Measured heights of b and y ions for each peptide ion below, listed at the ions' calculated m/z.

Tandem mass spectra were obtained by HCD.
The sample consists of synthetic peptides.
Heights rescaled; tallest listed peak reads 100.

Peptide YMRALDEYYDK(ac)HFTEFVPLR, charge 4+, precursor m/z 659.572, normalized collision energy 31
• moz = 175.119 rel = 17.0 annotation = y(1)
• moz = 193.132 rel = 10.0 annotation = y(3) 2+
• moz = 288.203 rel = 5.0 annotation = y(2)
• moz = 375.684 rel = 7.0 annotation = b(6) 2+
• moz = 385.256 rel = 100.0 annotation = y(3)
• moz = 440.205 rel = 3.0 annotation = b(7) 2+
• moz = 451.212 rel = 5.0 annotation = b(3)
• moz = 484.324 rel = 19.0 annotation = y(4)
• moz = 521.737 rel = 1.0 annotation = b(8) 2+
• moz = 522.249 rel = 4.0 annotation = b(4)
• moz = 573.309 rel = 14.0 annotation = y(9) 2+
• moz = 631.393 rel = 28.0 annotation = y(5)
• moz = 635.333 rel = 10.0 annotation = b(5)
• moz = 658.362 rel = 19.0 annotation = y(10) 2+
• moz = 705.346 rel = 2.0 annotation = y(16) 3+
• moz = 715.875 rel = 24.0 annotation = y(11) 2+
• moz = 750.360 rel = 40.0 annotation = b(6)
• moz = 760.435 rel = 13.0 annotation = y(6)
• moz = 781.059 rel = 4.0 annotation = y(18) 3+
• moz = 797.407 rel = 47.0 annotation = y(12) 2+
• moz = 814.364 rel = 10.0 annotation = b(12) 2+
• moz = 824.739 rel = 5.0 annotation = y(19) 3+
• moz = 861.483 rel = 24.0 annotation = y(7)
• moz = 878.938 rel = 14.0 annotation = y(13) 2+
• moz = 879.403 rel = 71.0 annotation = b(7)
• moz = 887.898 rel = 9.0 annotation = b(13) 2+
• moz = 938.422 rel = 5.0 annotation = b(14) 2+
• moz = 943.460 rel = 3.0 annotation = y(14) 2+
• moz = 1002.943 rel = 24.0 annotation = b(15) 2+
• moz = 1008.551 rel = 30.0 annotation = y(8)
• moz = 1042.466 rel = 19.0 annotation = b(8)
• moz = 1076.478 rel = 10.0 annotation = b(16) 2+
• moz = 1145.610 rel = 13.0 annotation = y(9)
• moz = 1320.557 rel = 4.0 annotation = b(10)
• moz = 1490.662 rel = 4.0 annotation = b(11)

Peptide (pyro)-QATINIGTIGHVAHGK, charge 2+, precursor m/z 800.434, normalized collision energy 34
• moz = 147.113 rel = 13.0 annotation = y(1)
• moz = 183.076 rel = 2.0 annotation = b(2)
• moz = 204.134 rel = 24.0 annotation = y(2)
• moz = 284.124 rel = 17.0 annotation = b(3)
• moz = 341.193 rel = 31.0 annotation = y(3)
• moz = 397.208 rel = 52.0 annotation = b(4)
• moz = 412.230 rel = 33.0 annotation = y(4)
• moz = 488.770 rel = 12.0 annotation = y(10) 2+
• moz = 511.251 rel = 23.0 annotation = b(5)
• moz = 545.312 rel = 7.0 annotation = y(11) 2+
• moz = 602.333 rel = 7.0 annotation = y(12) 2+
• moz = 624.335 rel = 36.0 annotation = b(6)
• moz = 630.341 rel = 3.0 annotation = b(13) 2+
• moz = 648.358 rel = 12.0 annotation = y(6)
• moz = 681.357 rel = 4.0 annotation = b(7)
• moz = 705.379 rel = 44.0 annotation = y(7)
• moz = 782.404 rel = 7.0 annotation = b(8)
• moz = 818.463 rel = 21.0 annotation = y(8)
• moz = 919.511 rel = 15.0 annotation = y(9)
• moz = 976.532 rel = 100.0 annotation = y(10)
• moz = 1089.616 rel = 33.0 annotation = y(11)
• moz = 1188.637 rel = 4.0 annotation = b(12)
• moz = 1203.659 rel = 26.0 annotation = y(12)
• moz = 1259.674 rel = 5.0 annotation = b(13)

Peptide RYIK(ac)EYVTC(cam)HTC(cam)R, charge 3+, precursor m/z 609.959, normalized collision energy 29
• moz = 175.119 rel = 7.0 annotation = y(1)
• moz = 287.132 rel = 15.0 annotation = y(4) 2+
• moz = 302.184 rel = 13.0 annotation = b(4) 2+
• moz = 335.150 rel = 8.0 annotation = y(2)
• moz = 366.706 rel = 22.0 annotation = b(5) 2+
• moz = 367.147 rel = 21.0 annotation = y(5) 2+
• moz = 417.671 rel = 37.0 annotation = y(6) 2+
• moz = 433.256 rel = 12.0 annotation = b(3)
• moz = 436.197 rel = 28.0 annotation = y(3)
• moz = 448.237 rel = 12.0 annotation = b(6) 2+
• moz = 467.205 rel = 12.0 annotation = y(7) 2+
• moz = 497.771 rel = 3.0 annotation = b(7) 2+
• moz = 548.295 rel = 16.0 annotation = b(8) 2+
• moz = 548.737 rel = 15.0 annotation = y(8) 2+
• moz = 573.256 rel = 39.0 annotation = y(4)
• moz = 603.361 rel = 18.0 annotation = b(4)
• moz = 696.840 rel = 2.0 annotation = b(10) 2+
• moz = 732.404 rel = 82.0 annotation = b(5)
• moz = 733.287 rel = 43.0 annotation = y(5)
• moz = 747.364 rel = 5.0 annotation = b(11) 2+
• moz = 827.379 rel = 2.0 annotation = b(12) 2+
• moz = 834.335 rel = 100.0 annotation = y(6)
• moz = 836.385 rel = 7.0 annotation = y(12) 2+
• moz = 895.467 rel = 65.0 annotation = b(6)
• moz = 933.403 rel = 21.0 annotation = y(7)
• moz = 994.536 rel = 23.0 annotation = b(7)
• moz = 1095.583 rel = 11.0 annotation = b(8)
• moz = 1096.466 rel = 7.0 annotation = y(8)
• moz = 1225.509 rel = 2.0 annotation = y(9)
• moz = 1255.614 rel = 10.0 annotation = b(9)

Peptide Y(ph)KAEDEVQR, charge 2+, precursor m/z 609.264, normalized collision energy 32
• moz = 175.119 rel = 10.0 annotation = y(1)
• moz = 303.178 rel = 6.0 annotation = y(2)
• moz = 372.132 rel = 31.0 annotation = b(2)
• moz = 402.246 rel = 9.0 annotation = y(3)
• moz = 443.169 rel = 9.0 annotation = b(3)
• moz = 487.749 rel = 25.0 annotation = y(8) 2+
• moz = 531.289 rel = 22.0 annotation = y(4)
• moz = 572.212 rel = 6.0 annotation = b(4)
• moz = 646.315 rel = 23.0 annotation = y(5)
• moz = 687.239 rel = 11.0 annotation = b(5)
• moz = 775.358 rel = 35.0 annotation = y(6)
• moz = 816.281 rel = 5.0 annotation = b(6)
• moz = 846.395 rel = 100.0 annotation = y(7)
• moz = 915.350 rel = 4.0 annotation = b(7)
• moz = 974.490 rel = 1.0 annotation = y(8)
• moz = 1043.408 rel = 3.0 annotation = b(8)

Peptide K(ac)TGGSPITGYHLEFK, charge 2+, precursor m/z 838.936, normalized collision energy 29
• moz = 147.113 rel = 25.0 annotation = y(1)
• moz = 272.160 rel = 61.0 annotation = b(2)
• moz = 294.181 rel = 37.0 annotation = y(2)
• moz = 329.182 rel = 14.0 annotation = b(3)
• moz = 386.203 rel = 13.0 annotation = b(4)
• moz = 423.224 rel = 14.0 annotation = y(3)
• moz = 473.235 rel = 31.0 annotation = b(5)
• moz = 536.308 rel = 21.0 annotation = y(4)
• moz = 602.822 rel = 15.0 annotation = y(10) 2+
• moz = 673.367 rel = 24.0 annotation = y(5)
• moz = 703.359 rel = 5.0 annotation = y(13) 2+
• moz = 836.430 rel = 5.0 annotation = y(6)
• moz = 893.452 rel = 26.0 annotation = y(7)
• moz = 994.499 rel = 52.0 annotation = y(8)
• moz = 1004.505 rel = 5.0 annotation = b(10)
• moz = 1107.583 rel = 6.0 annotation = y(9)
• moz = 1204.636 rel = 100.0 annotation = y(10)
• moz = 1291.668 rel = 16.0 annotation = y(11)
• moz = 1348.690 rel = 6.0 annotation = y(12)
• moz = 1405.711 rel = 56.0 annotation = y(13)
• moz = 1506.759 rel = 15.0 annotation = y(14)

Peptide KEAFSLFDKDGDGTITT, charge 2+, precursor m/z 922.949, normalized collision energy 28
• moz = 120.066 rel = 9.0 annotation = y(1)
• moz = 221.113 rel = 41.0 annotation = y(2)
• moz = 258.145 rel = 17.0 annotation = b(2)
• moz = 329.182 rel = 24.0 annotation = b(3)
• moz = 334.197 rel = 6.0 annotation = y(3)
• moz = 476.250 rel = 42.0 annotation = b(4)
• moz = 563.282 rel = 23.0 annotation = b(5)
• moz = 591.295 rel = 10.0 annotation = b(10) 2+
• moz = 676.366 rel = 57.0 annotation = b(6)
• moz = 677.320 rel = 30.0 annotation = b(12) 2+
• moz = 756.354 rel = 70.0 annotation = b(14) 2+
• moz = 812.896 rel = 100.0 annotation = b(15) 2+
• moz = 823.435 rel = 53.0 annotation = b(7)
• moz = 863.420 rel = 71.0 annotation = b(16) 2+
• moz = 907.437 rel = 26.0 annotation = y(9)
• moz = 938.462 rel = 36.0 annotation = b(8)
• moz = 1022.464 rel = 18.0 annotation = y(10)
• moz = 1066.557 rel = 12.0 annotation = b(9)
• moz = 1169.532 rel = 22.0 annotation = y(11)
• moz = 1181.584 rel = 20.0 annotation = b(10)
• moz = 1282.616 rel = 9.0 annotation = y(12)
• moz = 1353.632 rel = 17.0 annotation = b(12)
• moz = 1369.648 rel = 15.0 annotation = y(13)

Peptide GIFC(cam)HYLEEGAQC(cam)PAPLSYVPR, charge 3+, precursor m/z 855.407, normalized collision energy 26
• moz = 171.113 rel = 2.0 annotation = b(2)
• moz = 175.119 rel = 2.0 annotation = y(1)
• moz = 272.172 rel = 14.0 annotation = y(2)
• moz = 371.240 rel = 4.0 annotation = y(3)
• moz = 416.240 rel = 25.0 annotation = y(7) 2+
• moz = 451.758 rel = 3.0 annotation = y(8) 2+
• moz = 500.285 rel = 13.0 annotation = y(9) 2+
• moz = 534.303 rel = 3.0 annotation = y(4)
• moz = 575.255 rel = 2.0 annotation = b(9) 2+
• moz = 580.300 rel = 15.0 annotation = y(10) 2+
• moz = 603.766 rel = 6.0 annotation = b(10) 2+
• moz = 615.271 rel = 3.0 annotation = b(5)
• moz = 621.336 rel = 12.0 annotation = y(5)
• moz = 639.285 rel = 9.0 annotation = b(11) 2+
• moz = 644.329 rel = 2.0 annotation = y(11) 2+
• moz = 703.314 rel = 8.0 annotation = b(12) 2+
• moz = 734.420 rel = 3.0 annotation = y(6)
• moz = 778.334 rel = 5.0 annotation = b(6)
• moz = 783.329 rel = 19.0 annotation = b(13) 2+
• moz = 831.472 rel = 53.0 annotation = y(7)
• moz = 837.401 rel = 3.0 annotation = y(15) 2+
• moz = 867.374 rel = 3.0 annotation = b(15) 2+
• moz = 891.418 rel = 8.0 annotation = b(7)
• moz = 902.509 rel = 7.0 annotation = y(8)
• moz = 999.562 rel = 100.0 annotation = y(9)
• moz = 1020.461 rel = 10.0 annotation = b(8)
• moz = 1149.503 rel = 12.0 annotation = b(9)
• moz = 1159.593 rel = 20.0 annotation = y(10)
• moz = 1206.525 rel = 7.0 annotation = b(10)
• moz = 1277.562 rel = 15.0 annotation = b(11)
• moz = 1287.651 rel = 3.0 annotation = y(11)
• moz = 1405.620 rel = 15.0 annotation = b(12)
• moz = 1565.651 rel = 7.0 annotation = b(13)
• moz = 1733.741 rel = 3.0 annotation = b(15)

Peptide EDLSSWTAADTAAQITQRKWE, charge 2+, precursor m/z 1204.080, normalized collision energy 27
• moz = 245.077 rel = 4.0 annotation = b(2)
• moz = 358.161 rel = 10.0 annotation = b(3)
• moz = 445.193 rel = 4.0 annotation = b(4)
• moz = 462.235 rel = 8.0 annotation = y(3)
• moz = 532.225 rel = 11.0 annotation = b(5)
• moz = 618.336 rel = 14.0 annotation = y(4)
• moz = 718.304 rel = 6.0 annotation = b(6)
• moz = 746.394 rel = 10.0 annotation = y(5)
• moz = 819.352 rel = 9.0 annotation = b(7)
• moz = 845.431 rel = 18.0 annotation = y(15) 2+
• moz = 847.442 rel = 40.0 annotation = y(6)
• moz = 890.389 rel = 10.0 annotation = b(8)
• moz = 938.471 rel = 29.0 annotation = y(16) 2+
• moz = 960.526 rel = 22.0 annotation = y(7)
• moz = 961.426 rel = 7.0 annotation = b(9)
• moz = 981.987 rel = 33.0 annotation = y(17) 2+
• moz = 1025.503 rel = 30.0 annotation = y(18) 2+
• moz = 1037.514 rel = 15.0 annotation = b(19) 2+
• moz = 1076.453 rel = 18.0 annotation = b(10)
• moz = 1082.045 rel = 100.0 annotation = y(19) 2+
• moz = 1088.585 rel = 16.0 annotation = y(8)
• moz = 1130.553 rel = 69.0 annotation = b(20) 2+
• moz = 1139.559 rel = 25.0 annotation = y(20) 2+
• moz = 1159.622 rel = 29.0 annotation = y(9)
• moz = 1230.659 rel = 24.0 annotation = y(10)
• moz = 1331.707 rel = 53.0 annotation = y(11)
• moz = 1446.734 rel = 26.0 annotation = y(12)
• moz = 1517.771 rel = 29.0 annotation = y(13)
• moz = 1560.718 rel = 6.0 annotation = b(15)
• moz = 1588.808 rel = 22.0 annotation = y(14)
• moz = 1689.855 rel = 25.0 annotation = y(15)

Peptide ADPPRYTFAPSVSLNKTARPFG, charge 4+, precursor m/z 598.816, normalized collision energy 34
• moz = 187.071 rel = 56.0 annotation = b(2)
• moz = 223.108 rel = 5.0 annotation = y(2)
• moz = 284.124 rel = 3.0 annotation = b(3)
• moz = 320.160 rel = 27.0 annotation = y(3)
• moz = 388.724 rel = 10.0 annotation = y(7) 2+
• moz = 445.746 rel = 12.0 annotation = y(8) 2+
• moz = 458.589 rel = 30.0 annotation = y(13) 3+
• moz = 474.732 rel = 7.0 annotation = b(8) 2+
• moz = 476.262 rel = 11.0 annotation = y(4)
• moz = 502.288 rel = 8.0 annotation = y(9) 2+
• moz = 545.804 rel = 25.0 annotation = y(10) 2+
• moz = 547.299 rel = 35.0 annotation = y(5)
• moz = 595.338 rel = 18.0 annotation = y(11) 2+
• moz = 638.854 rel = 29.0 annotation = y(12) 2+
• moz = 648.346 rel = 83.0 annotation = y(6)
• moz = 687.380 rel = 100.0 annotation = y(13) 2+
• moz = 703.713 rel = 35.0 annotation = y(19) 3+
• moz = 722.899 rel = 13.0 annotation = y(14) 2+
• moz = 736.064 rel = 94.0 annotation = y(20) 3+
• moz = 776.441 rel = 35.0 annotation = y(7)
• moz = 890.484 rel = 52.0 annotation = y(8)
• moz = 948.457 rel = 6.0 annotation = b(8)
• moz = 1003.568 rel = 21.0 annotation = y(9)
• moz = 1090.600 rel = 35.0 annotation = y(10)
• moz = 1189.669 rel = 7.0 annotation = y(11)
• moz = 1276.701 rel = 7.0 annotation = y(12)

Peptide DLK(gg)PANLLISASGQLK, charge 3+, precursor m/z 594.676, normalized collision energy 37
• moz = 147.113 rel = 6.0 annotation = y(1)
• moz = 229.118 rel = 7.0 annotation = b(2)
• moz = 260.197 rel = 13.0 annotation = y(2)
• moz = 377.198 rel = 2.0 annotation = b(6) 2+
• moz = 388.255 rel = 3.0 annotation = y(3)
• moz = 402.235 rel = 1.0 annotation = y(8) 2+
• moz = 433.740 rel = 3.0 annotation = b(7) 2+
• moz = 445.277 rel = 18.0 annotation = y(4)
• moz = 471.256 rel = 37.0 annotation = b(3)
• moz = 532.309 rel = 33.0 annotation = y(5)
• moz = 603.346 rel = 31.0 annotation = y(6)
• moz = 639.346 rel = 10.0 annotation = b(5)
• moz = 690.378 rel = 100.0 annotation = y(7)
• moz = 753.389 rel = 30.0 annotation = b(6)
• moz = 803.462 rel = 66.0 annotation = y(8)
• moz = 866.473 rel = 36.0 annotation = b(7)
• moz = 916.546 rel = 13.0 annotation = y(9)
• moz = 979.557 rel = 11.0 annotation = b(8)

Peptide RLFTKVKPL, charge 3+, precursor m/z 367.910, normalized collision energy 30
• moz = 132.102 rel = 7.0 annotation = y(1)
• moz = 228.663 rel = 2.0 annotation = y(4) 2+
• moz = 229.155 rel = 100.0 annotation = y(2)
• moz = 270.192 rel = 42.0 annotation = b(2)
• moz = 292.710 rel = 4.0 annotation = y(5) 2+
• moz = 343.234 rel = 2.0 annotation = y(6) 2+
• moz = 357.250 rel = 18.0 annotation = y(3)
• moz = 373.240 rel = 9.0 annotation = b(6) 2+
• moz = 417.261 rel = 43.0 annotation = b(3)
• moz = 437.287 rel = 25.0 annotation = b(7) 2+
• moz = 456.318 rel = 12.0 annotation = y(4)
• moz = 485.813 rel = 6.0 annotation = b(8) 2+
• moz = 518.309 rel = 26.0 annotation = b(4)
• moz = 584.413 rel = 11.0 annotation = y(5)
• moz = 646.404 rel = 21.0 annotation = b(5)
• moz = 685.461 rel = 2.0 annotation = y(6)
• moz = 745.472 rel = 19.0 annotation = b(6)
• moz = 873.567 rel = 5.0 annotation = b(7)

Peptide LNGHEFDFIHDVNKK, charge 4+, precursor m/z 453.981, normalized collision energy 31
• moz = 147.113 rel = 93.0 annotation = y(1)
• moz = 228.134 rel = 9.0 annotation = b(2)
• moz = 275.208 rel = 22.0 annotation = y(2)
• moz = 370.706 rel = 69.0 annotation = y(6) 2+
• moz = 389.251 rel = 8.0 annotation = y(3)
• moz = 427.248 rel = 10.0 annotation = y(7) 2+
• moz = 488.319 rel = 19.0 annotation = y(4)
• moz = 500.782 rel = 34.0 annotation = y(8) 2+
• moz = 510.256 rel = 49.0 annotation = y(12) 3+
• moz = 529.263 rel = 50.0 annotation = y(13) 3+
• moz = 558.296 rel = 21.0 annotation = y(9) 2+
• moz = 567.278 rel = 100.0 annotation = y(14) 3+
• moz = 603.346 rel = 50.0 annotation = y(5)
• moz = 631.830 rel = 33.0 annotation = y(10) 2+
• moz = 696.351 rel = 31.0 annotation = y(11) 2+
• moz = 740.405 rel = 56.0 annotation = y(6)
• moz = 764.881 rel = 9.0 annotation = y(12) 2+
• moz = 853.489 rel = 6.0 annotation = y(7)
• moz = 960.421 rel = 15.0 annotation = b(8)

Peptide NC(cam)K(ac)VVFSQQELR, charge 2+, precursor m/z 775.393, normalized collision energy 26
• moz = 175.119 rel = 8.0 annotation = y(1)
• moz = 275.081 rel = 21.0 annotation = b(2)
• moz = 288.203 rel = 6.0 annotation = y(2)
• moz = 417.246 rel = 4.0 annotation = y(3)
• moz = 445.186 rel = 64.0 annotation = b(3)
• moz = 544.255 rel = 44.0 annotation = b(4)
• moz = 545.304 rel = 7.0 annotation = y(4)
• moz = 638.356 rel = 3.0 annotation = y(10) 2+
• moz = 643.323 rel = 16.0 annotation = b(5)
• moz = 673.363 rel = 8.0 annotation = y(5)
• moz = 718.372 rel = 12.0 annotation = y(11) 2+
• moz = 760.395 rel = 42.0 annotation = y(6)
• moz = 790.392 rel = 5.0 annotation = b(6)
• moz = 907.463 rel = 83.0 annotation = y(7)
• moz = 1006.532 rel = 100.0 annotation = y(8)
• moz = 1105.600 rel = 62.0 annotation = y(9)
• moz = 1275.706 rel = 29.0 annotation = y(10)

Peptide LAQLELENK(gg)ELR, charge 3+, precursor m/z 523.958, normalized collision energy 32
• moz = 175.119 rel = 45.0 annotation = y(1)
• moz = 185.128 rel = 69.0 annotation = b(2)
• moz = 288.203 rel = 48.0 annotation = y(2)
• moz = 313.187 rel = 51.0 annotation = b(3)
• moz = 330.195 rel = 13.0 annotation = y(4) 2+
• moz = 387.217 rel = 16.0 annotation = y(5) 2+
• moz = 417.246 rel = 86.0 annotation = y(3)
• moz = 426.271 rel = 7.0 annotation = b(4)
• moz = 451.738 rel = 6.0 annotation = y(6) 2+
• moz = 508.280 rel = 39.0 annotation = y(7) 2+
• moz = 555.314 rel = 18.0 annotation = b(5)
• moz = 572.801 rel = 18.0 annotation = y(8) 2+
• moz = 629.344 rel = 35.0 annotation = y(9) 2+
• moz = 641.836 rel = 4.0 annotation = b(10) 2+
• moz = 659.383 rel = 42.0 annotation = y(4)
• moz = 693.373 rel = 7.0 annotation = y(10) 2+
• moz = 728.891 rel = 19.0 annotation = y(11) 2+
• moz = 773.426 rel = 100.0 annotation = y(5)
• moz = 902.469 rel = 88.0 annotation = y(6)
• moz = 1015.553 rel = 67.0 annotation = y(7)
• moz = 1144.596 rel = 59.0 annotation = y(8)
• moz = 1257.680 rel = 29.0 annotation = y(9)